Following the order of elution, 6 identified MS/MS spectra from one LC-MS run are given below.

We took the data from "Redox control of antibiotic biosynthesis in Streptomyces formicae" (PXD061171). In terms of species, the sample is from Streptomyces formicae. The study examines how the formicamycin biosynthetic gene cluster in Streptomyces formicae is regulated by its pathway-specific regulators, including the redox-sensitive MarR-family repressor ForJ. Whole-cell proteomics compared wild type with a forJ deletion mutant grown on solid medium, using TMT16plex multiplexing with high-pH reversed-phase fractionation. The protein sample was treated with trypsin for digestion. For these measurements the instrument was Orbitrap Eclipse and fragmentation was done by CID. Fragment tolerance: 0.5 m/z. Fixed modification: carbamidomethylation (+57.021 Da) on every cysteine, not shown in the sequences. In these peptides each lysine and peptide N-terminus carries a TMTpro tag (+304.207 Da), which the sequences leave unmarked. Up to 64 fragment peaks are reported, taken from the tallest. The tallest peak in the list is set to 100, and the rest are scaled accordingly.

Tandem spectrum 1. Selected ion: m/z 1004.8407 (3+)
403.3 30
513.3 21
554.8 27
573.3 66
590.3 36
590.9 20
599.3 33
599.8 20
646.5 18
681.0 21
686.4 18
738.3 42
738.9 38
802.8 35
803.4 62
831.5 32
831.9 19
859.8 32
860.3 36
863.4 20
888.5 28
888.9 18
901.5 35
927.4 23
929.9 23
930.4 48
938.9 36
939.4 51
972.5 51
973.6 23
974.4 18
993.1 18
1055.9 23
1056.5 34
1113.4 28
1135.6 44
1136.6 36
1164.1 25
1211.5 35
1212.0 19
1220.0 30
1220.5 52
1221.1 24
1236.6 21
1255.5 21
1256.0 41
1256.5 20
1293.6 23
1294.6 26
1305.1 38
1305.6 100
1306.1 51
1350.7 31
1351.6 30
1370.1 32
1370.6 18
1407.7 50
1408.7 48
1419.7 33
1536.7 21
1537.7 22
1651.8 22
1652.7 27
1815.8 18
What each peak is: 403.3 -> y3, 573.3 -> y5, 686.4 -> y6, 901.5 -> y8, 972.5 -> y9, 1135.6 -> y10, 1236.6 -> y11, 1293.6 -> y12, 1350.7 -> y13, 1407.7 -> y14, 1536.7 -> y15, 1651.8 -> y16, 646.5 -> b3, 513.3 -> b6²⁺, 599.3 -> b8²⁺, 681.0 -> b9²⁺, 738.3 -> b10²⁺, 803.4 -> b11²⁺, 831.5 -> b12²⁺, 859.8 -> b13²⁺, 888.5 -> b14²⁺, 939.4 -> b15²⁺, 1056.5 -> b17²⁺, 1113.4 -> b18²⁺, 1220.5 -> b20²⁺, 1256.0 -> b21²⁺, 1305.6 -> b22²⁺, 1370.1 -> b23²⁺, 1419.7 -> b24²⁺, 929.9 -> b15-H2O²⁺, 973.6 -> y9+i, 1136.6 -> y10+i, 1351.6 -> y13+i, 1408.7 -> y14+i, 1537.7 -> y15+i, 1652.7 -> y16+i
ID: QVNHIETAYDEGGGTYANTIAVEVR at M+1 (confidence 85%); or Q[+0.9840]VNHIETAYDEGGGTYANTIAVEVR (confidence 15%)
Either deamidation, or the instrument picked a heavier isotope.
Formula: C124[13C]7H204N34[15N]2O45 | Explained intensity: 63% | Backbone bonds with an ion: 19 of 24 | Order taken from the database: Q1-N3, H4-E6, T7-A8

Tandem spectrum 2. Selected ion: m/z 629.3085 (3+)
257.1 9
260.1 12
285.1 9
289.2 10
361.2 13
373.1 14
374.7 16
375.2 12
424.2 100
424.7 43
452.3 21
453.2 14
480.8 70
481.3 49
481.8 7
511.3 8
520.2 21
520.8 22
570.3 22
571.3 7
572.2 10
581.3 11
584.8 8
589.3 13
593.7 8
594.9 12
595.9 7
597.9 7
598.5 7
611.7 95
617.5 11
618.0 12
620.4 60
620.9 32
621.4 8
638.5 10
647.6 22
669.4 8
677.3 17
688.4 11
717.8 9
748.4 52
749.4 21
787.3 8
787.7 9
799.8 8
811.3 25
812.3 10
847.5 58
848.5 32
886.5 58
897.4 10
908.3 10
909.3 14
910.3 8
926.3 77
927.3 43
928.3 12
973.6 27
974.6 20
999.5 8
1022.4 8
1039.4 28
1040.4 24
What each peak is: 289.2 -> y2, 452.3 -> y3, 581.3 -> y4, 811.3 -> y6, 926.3 -> y7, 1039.4 -> y8, 520.2 -> y8²⁺, 620.4 -> b3, 677.3 -> b4, 748.4 -> b5, 847.5 -> b6, 480.8 -> b7²⁺, 717.8 -> b11²⁺, 908.3 -> y7-H2O, 909.3 -> y7-NH3, 1022.4 -> y8-NH3, 749.4 -> b5+i, 812.3 -> y6+i, 848.5 -> b6+i, 910.3 -> y7-NH3+i, 927.3 -> y7+i
ID: N[+0.9840]SIGAVLDDDEYNR (confidence 95%)
Formula: C73[13C]7H125N19[15N]2O31 | Explained intensity: 42% | Backbone bonds with an ion: 9 of 13 | Order taken from the database: N1-I3, N13-R14

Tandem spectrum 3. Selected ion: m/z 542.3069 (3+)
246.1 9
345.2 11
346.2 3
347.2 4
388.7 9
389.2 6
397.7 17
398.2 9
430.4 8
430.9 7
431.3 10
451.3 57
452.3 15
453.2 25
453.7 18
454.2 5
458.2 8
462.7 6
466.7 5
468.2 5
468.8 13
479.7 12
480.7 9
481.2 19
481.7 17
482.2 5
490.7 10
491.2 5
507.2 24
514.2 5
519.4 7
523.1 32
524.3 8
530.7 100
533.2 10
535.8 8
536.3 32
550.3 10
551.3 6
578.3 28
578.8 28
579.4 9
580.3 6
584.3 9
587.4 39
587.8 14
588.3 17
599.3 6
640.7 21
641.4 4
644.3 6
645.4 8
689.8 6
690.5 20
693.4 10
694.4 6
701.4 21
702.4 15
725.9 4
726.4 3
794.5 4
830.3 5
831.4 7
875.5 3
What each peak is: 246.1 -> y2, 345.2 -> y3, 587.4 -> y5, 701.4 -> y7, 523.1 -> y10²⁺, 693.4 -> b3, 794.5 -> b4, 490.7 -> b6²⁺, 519.4 -> b7²⁺, 584.3 -> b8²⁺, 640.7 -> b9²⁺, 536.3 -> precursor-H2O³⁺
ID: FQLTEGGELVAR at M+1 (confidence 99%)
Formula: C66[13C]7H119N17[15N]2O22 | Explained intensity: 23% | Backbone bonds with an ion: 9 of 11 | Order taken from the database: F1-Q2, A11-R12

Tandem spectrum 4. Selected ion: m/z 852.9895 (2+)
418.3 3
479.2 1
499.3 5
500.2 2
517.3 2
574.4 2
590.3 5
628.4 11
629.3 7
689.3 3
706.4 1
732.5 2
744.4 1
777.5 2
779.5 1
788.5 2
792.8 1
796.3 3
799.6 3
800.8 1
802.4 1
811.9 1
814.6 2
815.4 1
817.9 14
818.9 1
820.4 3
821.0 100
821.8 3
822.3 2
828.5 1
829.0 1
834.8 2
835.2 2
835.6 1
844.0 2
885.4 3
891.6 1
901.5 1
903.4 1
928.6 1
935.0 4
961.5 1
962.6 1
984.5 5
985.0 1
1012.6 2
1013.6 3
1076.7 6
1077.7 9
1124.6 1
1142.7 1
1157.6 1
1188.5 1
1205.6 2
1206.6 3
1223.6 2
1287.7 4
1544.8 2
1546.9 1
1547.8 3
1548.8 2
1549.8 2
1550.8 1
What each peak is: 628.4 -> y5, 418.3 -> b1, 1076.7 -> b7, 796.3 -> y7-H2O
ID: IVM[+15.9949]LLADEPNIR at M+1 (confidence 85%)
Formula: C69[13C]7H131N17[15N]2O22S | Explained intensity: 9% | Backbone bonds with an ion: 2 of 11 | Order taken from the database: V2-D7, E8-R12

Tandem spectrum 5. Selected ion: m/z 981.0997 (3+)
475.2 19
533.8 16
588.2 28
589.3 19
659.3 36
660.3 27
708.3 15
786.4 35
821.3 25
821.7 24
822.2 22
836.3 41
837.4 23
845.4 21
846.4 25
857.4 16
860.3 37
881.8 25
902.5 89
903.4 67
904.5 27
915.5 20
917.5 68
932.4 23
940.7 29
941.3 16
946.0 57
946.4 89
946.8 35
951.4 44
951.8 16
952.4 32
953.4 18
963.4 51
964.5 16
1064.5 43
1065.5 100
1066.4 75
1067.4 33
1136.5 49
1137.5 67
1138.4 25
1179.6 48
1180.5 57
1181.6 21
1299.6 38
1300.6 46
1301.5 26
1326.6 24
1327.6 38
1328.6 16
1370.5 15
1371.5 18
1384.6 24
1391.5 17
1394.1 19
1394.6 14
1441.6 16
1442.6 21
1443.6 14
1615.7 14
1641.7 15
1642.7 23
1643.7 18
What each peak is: 588.2 -> y4, 659.3 -> y5, 845.4 -> y6, 902.5 -> y7, 1065.5 -> y8, 1136.5 -> y9, 1299.6 -> y10, 1370.5 -> y11, 881.8 -> y14²⁺, 708.3 -> b3, 951.4 -> b6, 1064.5 -> b7, 1179.6 -> b8, 1326.6 -> b9, 1441.6 -> b10, 1641.7 -> b12, 821.3 -> b12²⁺, 836.3 -> b5 or y21³⁺, 1066.4 -> y8+i
ID: ECNGADLDFDEAYAYGWAEFHR at M+1 (confidence 98%)
Formula: C125[13C]7H179N31[15N]2O42S | Explained intensity: 36% | Backbone bonds with an ion: 14 of 21 | Order taken from the database: E1-N3, G4-D6, E19-R22

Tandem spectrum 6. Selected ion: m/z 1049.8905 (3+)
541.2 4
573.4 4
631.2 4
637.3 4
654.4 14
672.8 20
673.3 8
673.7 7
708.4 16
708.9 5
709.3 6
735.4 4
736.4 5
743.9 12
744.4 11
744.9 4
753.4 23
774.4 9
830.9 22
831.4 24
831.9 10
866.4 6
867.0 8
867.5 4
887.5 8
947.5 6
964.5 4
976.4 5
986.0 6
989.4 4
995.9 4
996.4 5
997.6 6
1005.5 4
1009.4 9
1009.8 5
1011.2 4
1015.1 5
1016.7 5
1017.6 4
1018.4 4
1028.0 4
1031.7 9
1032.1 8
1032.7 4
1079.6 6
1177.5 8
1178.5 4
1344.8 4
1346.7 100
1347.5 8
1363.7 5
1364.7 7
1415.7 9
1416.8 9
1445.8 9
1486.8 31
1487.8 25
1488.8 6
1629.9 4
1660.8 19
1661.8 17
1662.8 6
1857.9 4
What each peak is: 947.5 -> y6, 1177.5 -> y8, 1363.7 -> y9, 1660.8 -> y12, 831.4 -> y12²⁺, 866.4 -> y13²⁺, 774.4 -> b5, 887.5 -> b6, 1344.8 -> b10, 672.8 -> b10²⁺, 1415.7 -> b11, 708.4 -> b11²⁺, 1486.8 -> b12, 743.9 -> b12²⁺, 1346.7 -> y9-NH3, 1178.5 -> y8+i, 1347.5 -> y9-NH3+i, 1416.8 -> b11+i, 1487.8 -> b12+i, 1661.8 -> y12+i
ID: ADIAVLEEQAAAPSLWDDPEAAQK at M+1 (confidence 90%)
Formula: C127[13C]14H222N30[15N]4O46 | Explained intensity: 54% | Backbone bonds with an ion: 8 of 23 | Order taken from the database: A1-V5, E7-A10, P13-L15, P19-K24